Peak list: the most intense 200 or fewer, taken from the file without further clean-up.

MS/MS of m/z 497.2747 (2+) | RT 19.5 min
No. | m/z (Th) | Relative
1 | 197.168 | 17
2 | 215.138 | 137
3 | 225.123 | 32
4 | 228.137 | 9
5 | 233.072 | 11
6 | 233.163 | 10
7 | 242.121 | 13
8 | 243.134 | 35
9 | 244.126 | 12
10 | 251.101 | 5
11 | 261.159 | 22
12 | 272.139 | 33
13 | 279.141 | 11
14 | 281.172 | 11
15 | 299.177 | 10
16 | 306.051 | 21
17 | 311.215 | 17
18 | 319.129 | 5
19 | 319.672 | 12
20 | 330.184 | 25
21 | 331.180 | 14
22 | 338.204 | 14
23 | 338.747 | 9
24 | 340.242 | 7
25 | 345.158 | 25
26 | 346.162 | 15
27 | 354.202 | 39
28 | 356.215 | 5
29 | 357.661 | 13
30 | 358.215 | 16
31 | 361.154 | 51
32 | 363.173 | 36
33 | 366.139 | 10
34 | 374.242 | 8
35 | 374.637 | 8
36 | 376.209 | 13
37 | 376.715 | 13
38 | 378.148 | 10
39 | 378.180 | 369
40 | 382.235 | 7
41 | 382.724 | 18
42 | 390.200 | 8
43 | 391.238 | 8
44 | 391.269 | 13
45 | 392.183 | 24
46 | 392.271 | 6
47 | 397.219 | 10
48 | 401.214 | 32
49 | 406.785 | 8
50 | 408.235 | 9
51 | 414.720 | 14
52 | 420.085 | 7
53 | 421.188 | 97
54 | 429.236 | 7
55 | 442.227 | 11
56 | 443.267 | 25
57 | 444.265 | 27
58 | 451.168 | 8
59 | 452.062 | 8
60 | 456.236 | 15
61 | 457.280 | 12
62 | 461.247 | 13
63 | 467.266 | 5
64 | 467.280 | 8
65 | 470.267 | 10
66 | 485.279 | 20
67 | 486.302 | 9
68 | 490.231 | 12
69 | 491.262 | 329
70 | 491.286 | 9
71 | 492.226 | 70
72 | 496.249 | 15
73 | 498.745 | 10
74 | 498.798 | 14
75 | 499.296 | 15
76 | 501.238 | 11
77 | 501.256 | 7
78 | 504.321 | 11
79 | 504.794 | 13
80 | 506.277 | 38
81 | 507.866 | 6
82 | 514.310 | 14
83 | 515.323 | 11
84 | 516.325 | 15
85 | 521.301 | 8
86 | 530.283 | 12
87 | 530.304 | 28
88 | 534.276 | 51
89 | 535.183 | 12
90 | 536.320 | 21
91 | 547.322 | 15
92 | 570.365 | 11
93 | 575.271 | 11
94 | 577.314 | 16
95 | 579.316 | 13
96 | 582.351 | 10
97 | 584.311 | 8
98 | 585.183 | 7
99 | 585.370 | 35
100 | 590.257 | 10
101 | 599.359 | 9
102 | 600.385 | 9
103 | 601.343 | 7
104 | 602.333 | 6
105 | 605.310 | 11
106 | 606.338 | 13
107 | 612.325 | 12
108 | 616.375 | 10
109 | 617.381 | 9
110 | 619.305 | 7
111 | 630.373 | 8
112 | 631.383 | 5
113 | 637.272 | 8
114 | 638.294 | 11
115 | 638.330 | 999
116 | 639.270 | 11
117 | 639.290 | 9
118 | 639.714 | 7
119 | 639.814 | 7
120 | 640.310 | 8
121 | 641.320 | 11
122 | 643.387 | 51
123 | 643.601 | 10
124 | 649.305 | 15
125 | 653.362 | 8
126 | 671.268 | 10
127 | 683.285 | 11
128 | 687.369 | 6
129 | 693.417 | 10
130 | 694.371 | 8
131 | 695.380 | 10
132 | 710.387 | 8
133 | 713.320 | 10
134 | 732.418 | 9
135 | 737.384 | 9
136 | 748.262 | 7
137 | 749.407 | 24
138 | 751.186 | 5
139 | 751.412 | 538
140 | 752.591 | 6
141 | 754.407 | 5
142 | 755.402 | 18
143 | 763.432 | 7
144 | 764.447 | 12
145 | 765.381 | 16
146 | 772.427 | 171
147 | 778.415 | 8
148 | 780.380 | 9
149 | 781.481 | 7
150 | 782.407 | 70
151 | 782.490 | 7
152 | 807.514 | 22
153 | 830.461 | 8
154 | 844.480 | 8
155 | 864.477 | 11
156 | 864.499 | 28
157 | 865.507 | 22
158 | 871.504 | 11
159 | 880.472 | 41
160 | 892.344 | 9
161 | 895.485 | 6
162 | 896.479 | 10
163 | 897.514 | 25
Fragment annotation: 378.180 y(3)+ +C(cam)AK, 491.262 y(4)+ +L, 638.330 y(5)+ +F, 319.672 y(5)++, 751.412 y(6)+ +I, 376.209 y(6)++, 864.499 y(7)+ +L, 243.134 b(2)+ +EL, 356.215 b(3)+ +I, 616.375 b(5)+ +FL, 361.154 y(3)-NH3+, 225.123 b(2)-H2O+, 338.204 b(3)-H2O+, 485.279 b(4)-H2O+, 215.138 a(2)+, 233.163 internal IF-CO, 261.159 internal IF, 345.158 internal LC(cam)A, 374.242 internal LIF, 421.188 internal FLC(cam), 492.226 internal FLC(cam)A, 534.276 internal IFLC(cam), 865.507 y(7)+ M+1
Putative peptide: ELIFLC(cam)AK
How sure: 98%
Molecular formula: C46H76N10O12S
Precursor error: -1.7 ppm
Intensity explained: 59%
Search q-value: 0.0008
From protein: Thiosulfate sulfurtransferase RDL2, mitochondrial (RDL2, Q08742)
Organism: Saccharomyces cerevisiae
Neutral mass: 992.535 Da
Order not fixed by the main ion series: C6-K8

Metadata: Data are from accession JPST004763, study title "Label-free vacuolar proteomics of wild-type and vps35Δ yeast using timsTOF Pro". The sample analysed here came from Saccharomyces cerevisiae. Protease for the digest: trypsin. Tandem mass spectra were obtained on timsTOF Pro.